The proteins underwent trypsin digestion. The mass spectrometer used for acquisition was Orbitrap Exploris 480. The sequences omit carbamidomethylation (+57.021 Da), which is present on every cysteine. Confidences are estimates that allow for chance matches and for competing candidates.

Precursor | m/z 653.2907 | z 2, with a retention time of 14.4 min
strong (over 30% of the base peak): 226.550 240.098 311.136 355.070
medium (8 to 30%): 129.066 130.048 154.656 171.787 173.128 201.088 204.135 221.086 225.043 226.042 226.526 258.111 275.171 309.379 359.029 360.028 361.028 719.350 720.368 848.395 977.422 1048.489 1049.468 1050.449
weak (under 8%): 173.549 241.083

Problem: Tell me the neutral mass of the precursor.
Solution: 1304.567 Da [(m/z − 1.00728) × 2].

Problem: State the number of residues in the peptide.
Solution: It contains 12 residues.

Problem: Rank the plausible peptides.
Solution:
1. EQAEEGCNIAGK, probability 99%

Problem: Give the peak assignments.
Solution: 129.066 internal-AG, 201.088 internal-AE, 204.135 y2, 240.098 b2-H2O, 241.083 b2-NH3, 258.111 b2, 275.171 y3, 311.136 b3-H2O, 719.350 y7, 848.395 y8, 977.422 y9, 1048.489 y10

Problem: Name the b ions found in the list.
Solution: b2.